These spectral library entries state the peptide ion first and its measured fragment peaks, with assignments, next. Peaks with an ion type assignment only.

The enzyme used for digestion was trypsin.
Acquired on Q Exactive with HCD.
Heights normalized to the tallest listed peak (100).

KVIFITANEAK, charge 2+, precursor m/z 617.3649
1. 86.097	27% <L/I immonium>
2. 87.056	3% <N immonium>
3. 101.108	9% <a1>
4. 102.055	3% <E immonium>
5. 120.081	6% <F immonium>
6. 129.102	100% <y1-H2O>
7. 130.086	7% <y1-NH3>
8. 147.113	12% <y1>
9. 173.092	3% <int TA>
10. 185.165	4% <int VI-CO>
11. 186.087	2% <int AN>
12. 187.144	5% <int IT-CO>
13. 200.139	2% <y2-H2O>
14. 200.176	4% <a2>
15. 201.123	3% <y2-NH3>
16. 210.160	6% <b2-H2O>
17. 211.144	6% <b2-NH3>
18. 213.159	3% <int VI>
19. 215.139	4% <int IT>
20. 218.150	12% <y2>
21. 228.170	7% <b2>
22. 233.165	6% <int IF-CO>
23. 244.093	4% <int NE>
24. 261.159	8% <int IF>
25. 313.259	4% <a3>
26. 315.129	4% <int ANE>
27. 323.244	7% <b3-H2O>
28. 324.228	2% <b3-NH3>
29. 329.181	4% <y3-H2O>
30. 341.254	7% <b3>
31. 347.192	2% <y3>
32. 416.177	3% <int TANE>
33. 444.209	3% <y4-NH3>
34. 461.235	7% <y4>
35. 488.323	2% <b4>
36. 532.273	5% <y5>
37. 601.406	2% <b5>
38. 633.319	16% <y6>
39. 746.404	10% <y7>
40. 893.472	13% <y8>
41. 1006.556	13% <y9>
42. 1105.625	4% <y10>
Est. probability: 99%

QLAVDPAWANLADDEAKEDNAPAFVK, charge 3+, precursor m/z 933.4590
1. 197.128	85% <y3^2>
2. 200.139	10% <int AK>
3. 201.087	10% <int EA>
4. 213.087	18% <int DP>
5. 214.155	100% <a2>
6. 215.102	10% <int VD>
7. 224.139	34% <b2-H2O>
8. 225.123	26% <b2-NH3>
9. 228.134	13% <int NL>
10. 240.134	9% <int APA>
11. 242.149	83% <b2>
12. 246.181	28% <y2>
13. 258.123	10% <int AW>
14. 284.124	29% <int DPA>
15. 286.139	33% <int AVD>
16. 295.176	34% <b3-H2O>
17. 296.160	48% <b3-NH3>
18. 299.171	14% <int ANL>
19. 313.187	79% <b3>
20. 316.165	22% <int PAF>
21. 355.177	30% <int PAW>
22. 372.166	9% <int WAN>
23. 393.249	18% <y3>
24. 394.244	23% <b4-H2O>
25. 395.228	8% <b4-NH3>
26. 426.213	22% <int PAWA>
27. 470.203	10% <int DPAW>
28. 509.272	58% <b5-H2O>
29. 540.256	11% <int PAWAN>
30. 561.339	65% <y5>
31. 632.375	11% <y6>
32. 746.417	21% <y7>
33. 861.443	14% <y8>
34. 959.458	21% <y18^2>
35. 990.491	19% <y9>
36. 1052.506	10% <y19^2>
37. 1136.545	18% <y21^2>
38. 1137.046	34% <y21^2 M+1>
39. 1189.622	11% <y11>
40. 1194.058	9% <y22^2>
41. 1318.652	9% <y12>
42. 1548.715	13% <y14>
43. 1619.752	13% <y15>
44. 1620.760	17% <y15 M+1>
Est. probability: 99%

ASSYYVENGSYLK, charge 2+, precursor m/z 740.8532
1. 102.055	3% <E immonium>
2. 129.102	22% <y1-H2O>
3. 130.086	9% <y1-NH3>
4. 131.082	11% <a2>
5. 136.076	100% <Y immonium>
6. 141.066	6% <b2-H2O>
7. 147.113	16% <y1>
8. 159.076	13% <b2>
9. 201.123	6% <int VE-CO>
10. 223.107	32% <int SY-CO>
11. 228.098	30% <b3-H2O>
12. 229.118	4% <int VE>
13. 235.144	11% <int YV-CO>
14. 246.108	5% <b3>
15. 251.102	12% <int SY>
16. 260.196	9% <y2>
17. 263.139	6% <int YV>
18. 290.113	5% <int GSY-H2O>
19. 299.139	12% <int YY-CO>
20. 308.123	3% <int GSY>
21. 320.124	7% <int SSY-H2O>
22. 327.133	8% <int YY>
23. 338.134	4% <int SSY>
24. 391.161	7% <b4-H2O>
25. 396.155	9% <int SYY-H2O>
26. 414.166	5% <int SYY>
27. 423.260	7% <y3>
28. 510.292	4% <y4>
29. 567.314	9% <y5>
30. 681.355	13% <y6>
31. 792.387	6% <y7-H2O>
32. 810.398	26% <y7>
33. 909.467	33% <y8>
34. 1072.530	24% <y9>
35. 1235.596	3% <y10>
Est. probability: 99%

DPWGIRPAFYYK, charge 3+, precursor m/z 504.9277
1. 112.087	2% <R-NH3 immonium>
2. 120.081	36% <F immonium>
3. 129.102	42% <y1-H2O>
4. 130.086	33% <y1-NH3>
5. 136.076	100% <Y immonium>
6. 141.102	2% <int PA-CO>
7. 143.118	14% <int GI-CO>
8. 147.113	34% <y1>
9. 159.091	47% <W immonium>
10. 169.097	4% <int PA>
11. 171.113	5% <int GI>
12. 185.092	40% <a2>
13. 195.076	8% <b2-H2O>
14. 213.087	14% <b2>
15. 256.144	6% <int PW-CO>
16. 284.139	3% <int PW>
17. 292.165	4% <y2-H2O>
18. 310.175	17% <y2>
19. 327.214	3% <int GIR>
20. 466.583	4% <y11^3>
21. 466.918	4% <y11^3 M+1>
22. 473.238	2% <y3>
23. 557.805	28% <y9^2>
24. 650.844	16% <y10^2>
25. 788.397	3% <y6>
Est. probability: 99%

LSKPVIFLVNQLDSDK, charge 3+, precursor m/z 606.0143
1. 129.102	100% <y1-H2O>
2. 130.086	30% <y1-NH3>
3. 147.113	53% <y1>
4. 173.128	35% <a2>
5. 183.113	17% <b2-H2O>
6. 201.123	52% <b2>
7. 310.212	27% <int PVI>
8. 349.171	35% <y3>
9. 457.279	17% <int PVIF>
10. 464.199	39% <y4>
11. 570.367	15% <int PVIFL>
12. 577.284	42% <y5>
13. 638.424	22% <b6>
14. 705.338	17% <y6>
15. 785.490	42% <b7>
16. 819.384	66% <y7>
17. 898.573	19% <b8>
18. 918.450	41% <y8>
Est. probability: 99%

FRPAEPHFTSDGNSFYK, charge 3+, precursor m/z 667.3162
1. 147.113	22% <y1>
2. 169.097	4% <int PA>
3. 207.124	19% <int PH-CO>
4. 221.128	4% <int FT-CO>
5. 235.119	30% <int PH>
6. 249.123	4% <int FT>
7. 285.134	5% <int HF>
8. 287.150	37% <b2-NH3>
9. 292.166	4% <y2-H2O>
10. 298.140	8% <int PAE>
11. 301.159	5% <b5^2>
12. 304.176	25% <b2>
13. 310.176	25% <y2>
14. 349.685	5% <b6^2>
15. 382.187	3% <int PHF>
16. 418.214	51% <b7^2>
17. 444.272	4% <a4>
18. 457.245	7% <y3>
19. 472.266	10% <b4>
20. 491.748	11% <b8^2>
21. 533.268	4% <b9-H2O^2>
22. 542.272	8% <b9^2>
23. 544.276	5% <y4>
24. 573.314	27% <a5>
25. 601.309	100% <b5>
26. 643.299	8% <b11^2>
27. 651.792	9% <y11^2>
28. 661.311	4% <parent-H2O^3>
29. 671.812	6% <b12^2>
30. 698.362	29% <b6>
31. 700.317	7% <y12^2>
32. 715.340	15% <y6>
33. 728.833	14% <b13^2>
34. 763.344	18% <b14-H2O^2>
35. 772.349	12% <b14^2>
36. 807.426	7% <a7>
37. 830.368	5% <y7>
38. 835.420	19% <b7>
39. 917.399	17% <y8>
40. 982.494	5% <b8>
41. 1018.447	26% <y9>
42. 1165.516	20% <y10>
Est. probability: 99%